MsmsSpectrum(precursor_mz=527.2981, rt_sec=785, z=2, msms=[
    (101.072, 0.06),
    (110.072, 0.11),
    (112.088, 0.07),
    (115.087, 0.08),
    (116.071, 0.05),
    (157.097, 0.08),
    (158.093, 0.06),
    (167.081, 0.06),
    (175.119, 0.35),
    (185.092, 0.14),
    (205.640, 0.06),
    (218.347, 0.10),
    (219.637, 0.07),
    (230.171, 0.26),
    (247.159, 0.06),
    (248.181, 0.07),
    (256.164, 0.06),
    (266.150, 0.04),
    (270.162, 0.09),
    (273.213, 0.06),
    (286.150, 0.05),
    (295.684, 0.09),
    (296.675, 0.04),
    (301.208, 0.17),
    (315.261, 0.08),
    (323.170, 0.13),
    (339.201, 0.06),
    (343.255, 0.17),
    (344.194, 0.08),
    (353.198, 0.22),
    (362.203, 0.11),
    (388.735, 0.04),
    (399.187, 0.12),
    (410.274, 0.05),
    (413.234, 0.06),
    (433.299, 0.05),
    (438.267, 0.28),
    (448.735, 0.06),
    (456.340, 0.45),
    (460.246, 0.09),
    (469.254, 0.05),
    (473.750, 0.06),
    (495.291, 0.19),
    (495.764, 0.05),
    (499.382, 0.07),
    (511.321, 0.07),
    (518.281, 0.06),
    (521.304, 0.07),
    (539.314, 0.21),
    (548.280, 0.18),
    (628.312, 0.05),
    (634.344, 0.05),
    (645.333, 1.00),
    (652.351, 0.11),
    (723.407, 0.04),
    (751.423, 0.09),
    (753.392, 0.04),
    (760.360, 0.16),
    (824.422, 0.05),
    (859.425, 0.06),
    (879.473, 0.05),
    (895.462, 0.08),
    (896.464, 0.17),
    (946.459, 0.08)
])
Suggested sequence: (tmt)-AYSTVQR (0.85); alternatively none of these (0.15)
Calculated mass: 1052.5817 Da | Matched intensity: 19% | Bond coverage: 4 of 6 | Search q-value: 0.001 | Species: Rattus norvegicus | Order taken from the database: Y2-T4
Fragment assignments:
101.07 imm. Q
112.09 imm. R-NH3
158.09 y1-NH3
175.12 y1
230.17 intact tag
273.21 a1
286.15 y2-NH3
301.21 b1
634.34 b4-H2O
652.35 b4
751.42 b5
753.39 y6
879.47 b6
Probably co-isolated: (tmt)-AHTPSVDPSSQAR [z=3] - b2 438.27, b3 539.31, y5 548.28, y6 645.33, y7 760.36, y8 859.43, y9 946.46

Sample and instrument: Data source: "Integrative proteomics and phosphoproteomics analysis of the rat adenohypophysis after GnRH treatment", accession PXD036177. Derived from Rattus norvegicus. Sample details: material: adenohypophysis; multiplexed conditions: negative control and GnRH (gonadorelin) treated. Enzyme: trypsin. Spectra were acquired by HCD fragmentation; the instrument was Q Exactive HF.